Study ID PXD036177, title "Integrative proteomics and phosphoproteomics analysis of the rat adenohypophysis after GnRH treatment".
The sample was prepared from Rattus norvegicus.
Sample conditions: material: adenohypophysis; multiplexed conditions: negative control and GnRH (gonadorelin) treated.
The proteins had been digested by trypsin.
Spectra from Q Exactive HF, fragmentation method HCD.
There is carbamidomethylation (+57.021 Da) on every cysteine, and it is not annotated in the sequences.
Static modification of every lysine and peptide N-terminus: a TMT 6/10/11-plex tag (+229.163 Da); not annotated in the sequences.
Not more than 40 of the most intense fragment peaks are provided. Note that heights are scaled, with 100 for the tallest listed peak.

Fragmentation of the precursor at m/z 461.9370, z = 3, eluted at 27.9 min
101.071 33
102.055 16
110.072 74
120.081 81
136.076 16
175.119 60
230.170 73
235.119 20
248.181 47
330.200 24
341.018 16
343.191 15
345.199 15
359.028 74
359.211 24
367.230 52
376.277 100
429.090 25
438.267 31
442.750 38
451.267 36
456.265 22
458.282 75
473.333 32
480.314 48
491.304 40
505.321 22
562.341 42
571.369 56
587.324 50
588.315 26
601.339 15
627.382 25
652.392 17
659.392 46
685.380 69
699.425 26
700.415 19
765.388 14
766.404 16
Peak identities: 175.119 [y1 +R] | 451.267 [y3 +LY] | 685.380 [y5 +PH] | 343.191 [y5^2] | 359.211 [b1 +E] | 458.282 [b2 +V] | 571.369 [b3 +L] | 699.425 [b4 +Q] | 456.265 [p-17^3] | 101.071 [immonium Q] | 102.055 [immonium E] | 110.072 [immonium H] | 136.076 [immonium Y] | 230.170 [tag ion]
Interpretation: EVLQPHLYR
Match confidence: 0.99
Formula: C61[13C]4H103N16[15N]O16 | Calculated monoisotopic mass: 1382.7873 Da | Mass error: +1.3 ppm | Bonds covered: 6 of 8 | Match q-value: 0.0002 | Organism: Rattus norvegicus | Neutral mass: 1382.789 Da | Order not shown by the fragments: P5-H6, L7-Y8